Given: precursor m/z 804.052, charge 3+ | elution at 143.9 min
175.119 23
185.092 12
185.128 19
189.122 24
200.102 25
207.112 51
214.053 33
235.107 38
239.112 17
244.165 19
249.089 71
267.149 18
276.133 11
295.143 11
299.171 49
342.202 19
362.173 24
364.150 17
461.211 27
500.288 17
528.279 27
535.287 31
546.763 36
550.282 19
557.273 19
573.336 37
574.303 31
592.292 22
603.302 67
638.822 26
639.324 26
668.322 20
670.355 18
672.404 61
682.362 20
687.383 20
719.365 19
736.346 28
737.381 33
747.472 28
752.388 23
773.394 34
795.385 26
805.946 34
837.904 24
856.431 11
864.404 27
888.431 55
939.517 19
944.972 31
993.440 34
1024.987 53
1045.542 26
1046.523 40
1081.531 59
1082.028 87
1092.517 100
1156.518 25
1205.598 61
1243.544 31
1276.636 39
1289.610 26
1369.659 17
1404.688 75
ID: TM(+15.99)LC(+57.02)LTEGAKDEC(+57.02)NVVEVVAR
Confidence in the match: confident
Alternatives: none
Chemical formula: C98H168N28O36S3
Calculated monoisotopic mass: 2409.1338 Da
Intensity explained: 32%
Cleavages seen: 12 of 20
Source protein: Nucleoplasmin-3 (NPM3, O75607)
Protein positions: 67-87
Measured neutral mass: 2409.134 Da
Order not shown by the fragments: T1-M2, G8-A9, D11-E12, C13-V15, E17-A20
Peak labels: y1 = 175.119 | b2-64 = 185.092 | b2 = 249.089 | b3 = 362.173 | y5 = 573.336 | y6 = 672.404 | y14^2 = 773.394 | y15^2 = 837.904 | y16^2 = 888.431 | y17^2 = 944.972 | b9 = 993.440 | y18^2 = 1024.987 | y9 = 1045.542 | y19^2 = 1081.531 | y19^2 iso1 = 1082.028 | y11 = 1289.610

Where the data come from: Species: Homo sapiens. Recorded for this sample: strain: K562; treatment: none (nuclear proteome); extract: nuclear extract, FASP digest; method: label-free, UPS2 spike-in. The data were collected using HCD fragmentation.